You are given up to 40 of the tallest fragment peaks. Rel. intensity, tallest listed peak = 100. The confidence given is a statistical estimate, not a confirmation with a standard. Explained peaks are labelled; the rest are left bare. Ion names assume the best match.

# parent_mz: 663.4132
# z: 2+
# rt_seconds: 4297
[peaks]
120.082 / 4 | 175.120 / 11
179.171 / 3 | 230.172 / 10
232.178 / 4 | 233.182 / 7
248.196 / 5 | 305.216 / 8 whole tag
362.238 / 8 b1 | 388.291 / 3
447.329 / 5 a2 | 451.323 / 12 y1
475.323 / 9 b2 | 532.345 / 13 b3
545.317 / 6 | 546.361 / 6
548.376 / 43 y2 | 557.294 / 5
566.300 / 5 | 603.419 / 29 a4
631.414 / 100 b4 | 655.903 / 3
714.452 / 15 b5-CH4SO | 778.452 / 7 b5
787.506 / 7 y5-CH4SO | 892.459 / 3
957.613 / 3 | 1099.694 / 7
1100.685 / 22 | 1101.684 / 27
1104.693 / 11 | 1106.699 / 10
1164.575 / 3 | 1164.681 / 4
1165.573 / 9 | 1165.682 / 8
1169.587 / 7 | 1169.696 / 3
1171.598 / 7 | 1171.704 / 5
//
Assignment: (tmtpro)-GLGVM(ox)PK(tmtpro) [confident]
Elemental formula: C47[13C]14H106N10[15N]4O15S; Monoisotopic mass: 1324.8034 Da; Explained intensity: 56%; Bonds covered: 6 of 6; Species: Mus musculus; Observed mass: 1324.812 Da; Order taken from the database: none

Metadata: Sample origin: Mus musculus. The study examines how protein solubility changes in the mouse hippocampus during aging, profiling soluble and insoluble protein fractions. Samples from different ages and fractions were labelled with 18-plex TMT, pooled, and fractionated by basic pH reverse phase chromatography, so each run holds all conditions. Sample conditions: run type: fraction series; material: hippocampus; fraction: 20. Digestion enzyme: trypsin. The mass spectrometer used was Orbitrap Exploris 480, with HCD as the fragmentation method.